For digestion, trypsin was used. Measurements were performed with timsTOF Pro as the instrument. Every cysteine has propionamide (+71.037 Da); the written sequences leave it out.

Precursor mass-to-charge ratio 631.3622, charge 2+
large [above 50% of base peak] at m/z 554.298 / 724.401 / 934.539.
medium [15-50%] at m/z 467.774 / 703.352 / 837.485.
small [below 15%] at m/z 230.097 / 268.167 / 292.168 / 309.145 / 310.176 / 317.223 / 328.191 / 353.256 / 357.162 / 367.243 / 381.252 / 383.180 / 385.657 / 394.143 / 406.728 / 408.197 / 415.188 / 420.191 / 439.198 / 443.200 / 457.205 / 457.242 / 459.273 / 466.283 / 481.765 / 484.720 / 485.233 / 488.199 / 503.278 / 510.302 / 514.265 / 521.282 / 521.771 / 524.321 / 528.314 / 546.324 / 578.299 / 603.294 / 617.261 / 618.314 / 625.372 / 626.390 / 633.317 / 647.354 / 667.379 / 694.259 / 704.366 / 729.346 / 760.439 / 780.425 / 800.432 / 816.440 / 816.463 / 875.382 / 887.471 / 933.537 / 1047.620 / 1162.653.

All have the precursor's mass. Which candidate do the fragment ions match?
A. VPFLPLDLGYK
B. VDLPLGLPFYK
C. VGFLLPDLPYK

Answer: B
Matching the b and y ions to the spectrum gives 2 for A, 12 for B and 2 for C.

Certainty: high
Peak assignments: 268.167 internal PLG; 310.176 y2; 328.191 b3; 381.252 internal LPLG; 457.242 y3; 467.774 y8++; 524.321 y9++; 554.298 y4; 625.372 internal PLGLPF; 667.379 y5; 724.401 y6; 837.485 y7; 934.539 y8; 1047.620 y9; 1162.653 y10